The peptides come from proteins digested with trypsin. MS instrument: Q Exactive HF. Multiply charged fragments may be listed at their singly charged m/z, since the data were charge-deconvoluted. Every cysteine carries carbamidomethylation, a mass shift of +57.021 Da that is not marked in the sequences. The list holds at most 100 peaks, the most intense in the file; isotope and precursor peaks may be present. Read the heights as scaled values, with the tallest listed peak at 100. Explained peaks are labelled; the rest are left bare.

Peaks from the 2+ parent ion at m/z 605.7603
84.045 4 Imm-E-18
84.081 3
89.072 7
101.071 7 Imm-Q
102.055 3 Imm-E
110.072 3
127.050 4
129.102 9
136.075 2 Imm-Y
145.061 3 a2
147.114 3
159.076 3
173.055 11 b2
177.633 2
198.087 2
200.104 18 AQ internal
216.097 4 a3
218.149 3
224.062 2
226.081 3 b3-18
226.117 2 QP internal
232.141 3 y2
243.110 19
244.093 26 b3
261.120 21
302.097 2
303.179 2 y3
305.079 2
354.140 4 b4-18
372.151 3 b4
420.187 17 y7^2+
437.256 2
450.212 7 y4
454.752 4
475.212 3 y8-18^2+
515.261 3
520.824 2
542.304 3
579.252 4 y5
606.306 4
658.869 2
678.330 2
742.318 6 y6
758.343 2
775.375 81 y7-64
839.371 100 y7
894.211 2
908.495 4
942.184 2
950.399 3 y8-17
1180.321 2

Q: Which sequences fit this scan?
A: GDAQPYEM[Oxidation]AGR (confidence 99%)

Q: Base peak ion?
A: At m/z 839.371 the ion is y7, which denotes the last 7 residues (PYEMAGR), charge 1+.

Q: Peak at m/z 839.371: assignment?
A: The peak at m/z 839.371 is y7: the last 7 residues (PYEMAGR), charge 1+.